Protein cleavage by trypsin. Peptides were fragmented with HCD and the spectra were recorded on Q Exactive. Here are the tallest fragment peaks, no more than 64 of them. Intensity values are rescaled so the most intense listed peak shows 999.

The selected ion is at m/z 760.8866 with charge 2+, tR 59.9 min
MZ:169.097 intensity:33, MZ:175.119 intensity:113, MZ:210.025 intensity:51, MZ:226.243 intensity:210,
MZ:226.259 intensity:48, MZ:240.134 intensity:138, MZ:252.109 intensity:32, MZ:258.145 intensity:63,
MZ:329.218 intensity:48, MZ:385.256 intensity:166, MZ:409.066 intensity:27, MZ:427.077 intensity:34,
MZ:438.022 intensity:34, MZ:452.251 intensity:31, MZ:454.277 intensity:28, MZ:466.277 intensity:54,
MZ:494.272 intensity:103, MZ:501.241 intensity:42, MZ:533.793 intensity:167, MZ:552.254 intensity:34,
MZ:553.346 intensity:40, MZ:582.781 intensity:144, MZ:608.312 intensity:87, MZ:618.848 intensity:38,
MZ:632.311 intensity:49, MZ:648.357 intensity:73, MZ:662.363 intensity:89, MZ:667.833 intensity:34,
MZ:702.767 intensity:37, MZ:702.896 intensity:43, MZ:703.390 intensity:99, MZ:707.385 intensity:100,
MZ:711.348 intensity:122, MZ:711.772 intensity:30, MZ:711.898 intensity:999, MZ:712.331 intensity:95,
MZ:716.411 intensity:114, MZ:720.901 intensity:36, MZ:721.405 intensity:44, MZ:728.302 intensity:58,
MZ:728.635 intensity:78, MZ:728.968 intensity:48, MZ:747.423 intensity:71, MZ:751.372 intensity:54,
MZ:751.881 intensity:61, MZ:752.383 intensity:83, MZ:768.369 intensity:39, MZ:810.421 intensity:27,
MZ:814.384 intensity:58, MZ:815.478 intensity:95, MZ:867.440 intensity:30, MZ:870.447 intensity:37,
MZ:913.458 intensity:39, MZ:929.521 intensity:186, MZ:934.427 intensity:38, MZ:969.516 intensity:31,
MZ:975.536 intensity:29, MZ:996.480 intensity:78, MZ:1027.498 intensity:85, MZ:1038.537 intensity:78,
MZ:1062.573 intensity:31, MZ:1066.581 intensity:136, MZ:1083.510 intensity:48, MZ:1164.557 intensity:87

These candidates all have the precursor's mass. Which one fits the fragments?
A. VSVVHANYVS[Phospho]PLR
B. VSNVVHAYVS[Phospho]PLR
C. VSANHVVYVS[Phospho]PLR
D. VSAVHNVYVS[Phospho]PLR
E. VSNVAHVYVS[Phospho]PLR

Option D, VSAVHNVYVS[Phospho]PLR. Matched b and y fragment ions: 9 for A, 9 for B, 13 for C, 17 for D and 11 for E.

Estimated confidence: very strong, 99%
Identified fragments:
175.119 y1
385.256 y3
552.254 y4
814.384 y6
913.458 y7
1027.498 y8
1164.557 y9
582.781 y9²⁺
632.311 y10²⁺
667.833 y11²⁺
711.348 y12²⁺
258.145 b3
494.272 b5
608.312 b6
707.385 b7
870.447 b8
969.516 b9
454.277 y4-H3PO4
553.346 y5-H3PO4
716.411 y6-H3PO4
815.478 y7-H3PO4
929.521 y8-H3PO4
1066.581 y9-H3PO4
533.793 y9-H3PO4²⁺
618.848 y11-H3PO4²⁺
662.363 y12-H3PO4²⁺
169.097 b2-H2O
240.134 b3-H2O
1038.537 b10-H3PO4
466.277 a5
711.898 p-H3PO4²⁺
751.881 p-H2O²⁺
252.109 int(HN)
752.383 p-H2O²⁺ iso1